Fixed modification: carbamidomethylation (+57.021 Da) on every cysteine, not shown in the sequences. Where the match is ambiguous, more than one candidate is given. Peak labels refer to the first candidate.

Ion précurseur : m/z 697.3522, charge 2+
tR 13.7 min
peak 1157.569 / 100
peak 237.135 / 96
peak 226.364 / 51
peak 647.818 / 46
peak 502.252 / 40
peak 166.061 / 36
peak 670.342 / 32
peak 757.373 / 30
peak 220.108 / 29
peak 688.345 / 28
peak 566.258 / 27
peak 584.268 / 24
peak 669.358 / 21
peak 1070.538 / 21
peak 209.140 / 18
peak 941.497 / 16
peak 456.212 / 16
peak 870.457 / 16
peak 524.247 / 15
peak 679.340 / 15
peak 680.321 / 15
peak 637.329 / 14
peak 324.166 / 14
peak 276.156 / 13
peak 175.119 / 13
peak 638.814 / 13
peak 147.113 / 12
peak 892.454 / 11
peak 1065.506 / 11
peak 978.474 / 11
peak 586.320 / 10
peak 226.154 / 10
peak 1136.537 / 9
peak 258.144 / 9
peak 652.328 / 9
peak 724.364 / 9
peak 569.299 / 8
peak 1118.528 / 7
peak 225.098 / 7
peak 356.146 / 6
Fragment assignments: y1 +K at 147.113 | y2 +E at 276.156 | y4 +PE at 502.252 | y6 +PA at 670.342 | y7 +S at 757.373 | y8 +I at 870.457 | y9 +A at 941.497 | y10 +E at 1070.538 | y11 +S at 1157.569 | y12++ +H at 647.818 | b2 +VH at 237.135 | b3 +S at 324.166 | b5 +EA at 524.247 | b6 +I at 637.329 | b7 +S at 724.364 | b9 +PA at 892.454 | y2-H2O at 258.144 | y6-H2O at 652.328 | y12-H2O++ at 638.814 | a2 at 209.140 | p-H2O++ at 688.345 | int(HS) at 225.098 | int(PEE) at 356.146
Proposed peptide: VHSEAISPAPEEK
Assignment confidence: 99%
Chemical formula: C60H96N16O22 | Mass error: +1.0 ppm | Explained intensity: 65% | Protein: Uncharacterized protein KIAA1671 (KIAA1671, Q9BY89) | Location: 743-755 | Order taken from the database: P8-A9, P10-E11

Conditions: Organism: Homo sapiens. The study tests whether a molecular glue-based PROTAC (CV2a), linking a 14-3-3/ERα stabilizer to a VHL ligand, stabilizes the 14-3-3/ERα complex in cells. MCF7 cells were treated with vehicle (DMSO) or 10 µM CV2a for 6 or 24 h, and endogenous 14-3-3 was immunoprecipitated and its interactors were profiled by label-free LC-MS/MS. Sample conditions: strain: MCF7; material: cells; extract: pan-14-3-3 immunoprecipitation. Enzyme: trypsin. Fragmentation by HCD; spectra measured on Orbitrap Exploris 480.